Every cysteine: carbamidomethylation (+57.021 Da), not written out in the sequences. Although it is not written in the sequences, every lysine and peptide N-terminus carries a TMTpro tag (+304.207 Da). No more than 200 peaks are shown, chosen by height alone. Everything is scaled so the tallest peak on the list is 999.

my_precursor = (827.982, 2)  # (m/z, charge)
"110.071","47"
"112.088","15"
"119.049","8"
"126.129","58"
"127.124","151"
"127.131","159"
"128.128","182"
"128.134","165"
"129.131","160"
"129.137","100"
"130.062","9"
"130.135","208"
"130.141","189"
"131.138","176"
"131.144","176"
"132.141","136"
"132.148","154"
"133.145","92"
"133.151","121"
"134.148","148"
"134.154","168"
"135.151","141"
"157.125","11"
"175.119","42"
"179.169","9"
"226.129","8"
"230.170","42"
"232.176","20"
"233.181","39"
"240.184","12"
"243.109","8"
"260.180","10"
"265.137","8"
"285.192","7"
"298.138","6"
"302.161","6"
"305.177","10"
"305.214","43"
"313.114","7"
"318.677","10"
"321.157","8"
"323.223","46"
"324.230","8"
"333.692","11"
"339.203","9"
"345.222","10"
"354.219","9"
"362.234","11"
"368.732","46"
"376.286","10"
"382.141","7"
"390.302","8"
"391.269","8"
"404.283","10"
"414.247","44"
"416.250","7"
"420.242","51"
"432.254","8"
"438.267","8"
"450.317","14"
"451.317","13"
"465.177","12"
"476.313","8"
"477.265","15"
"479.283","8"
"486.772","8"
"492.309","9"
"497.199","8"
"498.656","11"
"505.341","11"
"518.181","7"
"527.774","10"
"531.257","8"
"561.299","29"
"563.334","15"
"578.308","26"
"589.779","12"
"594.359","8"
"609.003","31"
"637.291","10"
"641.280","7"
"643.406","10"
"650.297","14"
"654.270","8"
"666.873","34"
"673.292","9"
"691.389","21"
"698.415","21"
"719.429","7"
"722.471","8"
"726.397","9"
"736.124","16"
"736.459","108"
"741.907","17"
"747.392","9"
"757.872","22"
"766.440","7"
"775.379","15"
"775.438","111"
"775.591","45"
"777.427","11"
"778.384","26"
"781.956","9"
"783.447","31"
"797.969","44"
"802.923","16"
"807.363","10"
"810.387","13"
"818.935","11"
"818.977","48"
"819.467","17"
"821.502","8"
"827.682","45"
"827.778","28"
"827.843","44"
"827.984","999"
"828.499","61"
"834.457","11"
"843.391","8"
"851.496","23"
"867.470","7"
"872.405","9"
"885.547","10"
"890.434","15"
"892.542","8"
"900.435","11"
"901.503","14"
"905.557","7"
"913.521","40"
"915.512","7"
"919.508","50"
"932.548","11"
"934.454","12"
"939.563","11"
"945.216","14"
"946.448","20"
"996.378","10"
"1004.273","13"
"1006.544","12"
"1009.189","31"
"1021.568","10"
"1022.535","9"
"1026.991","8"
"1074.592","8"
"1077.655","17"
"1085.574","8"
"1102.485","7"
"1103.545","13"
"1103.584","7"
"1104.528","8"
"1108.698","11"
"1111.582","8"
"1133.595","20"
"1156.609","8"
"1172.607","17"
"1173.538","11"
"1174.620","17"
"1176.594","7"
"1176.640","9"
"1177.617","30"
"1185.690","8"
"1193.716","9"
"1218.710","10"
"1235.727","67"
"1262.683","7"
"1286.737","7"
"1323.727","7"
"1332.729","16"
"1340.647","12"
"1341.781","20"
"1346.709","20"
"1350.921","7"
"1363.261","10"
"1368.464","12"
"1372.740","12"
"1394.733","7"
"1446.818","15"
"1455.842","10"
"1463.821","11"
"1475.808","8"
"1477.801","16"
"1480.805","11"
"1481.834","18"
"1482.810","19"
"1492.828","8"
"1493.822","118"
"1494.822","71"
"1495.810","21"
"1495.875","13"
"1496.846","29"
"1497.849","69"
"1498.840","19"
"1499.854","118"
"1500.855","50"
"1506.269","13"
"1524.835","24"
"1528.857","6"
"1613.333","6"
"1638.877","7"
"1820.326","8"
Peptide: DSLALDKER
How sure: 0.90
Close rivals: DSALLDKER (0.10)
Elemental formula: C59[13C]14H125N15[15N]4O23
Monoisotopic mass: 1653.9547 Da
Matched intensity: 60%
Bonds covered: 5 of 8
Precursor neutral mass: 1653.949 Da
Stretches of unproven order: S2-A4, K7-E8
Peaks accounted for for the first candidate:
  827.984 p 2+
  130.135 reporter ion
  130.141 reporter ion
  128.128 reporter ion
  131.144 reporter ion
  131.138 reporter ion
  134.154 reporter ion
  128.134 reporter ion
  129.131 reporter ion
  127.131 reporter ion
  132.148 reporter ion
  127.124 reporter ion
  134.148 reporter ion
  135.151 reporter ion
  132.141 reporter ion
  133.151 reporter ion
  736.459 y3
  129.137 reporter ion
  133.145 reporter ion
  1235.727 y8
  126.129 reporter ion
  420.242 b1
  919.508 b6
  818.977 p-H2O 2+
  305.214 tag ion
  175.119 y1
  851.496 y4
  691.389 b4
  819.467 p-NH3 2+
  112.088 imm R-NH3
  901.503 b6-H2O
  834.457 y4-NH3
  1463.821 b8-NH3
  1218.710 y8-NH3
  479.283 a2
  719.429 y3-NH3

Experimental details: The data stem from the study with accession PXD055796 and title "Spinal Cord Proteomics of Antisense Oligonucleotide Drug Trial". This sample is of Homo sapiens origin. The proteins had been digested by trypsin. Instrument: Orbitrap Astral, HCD.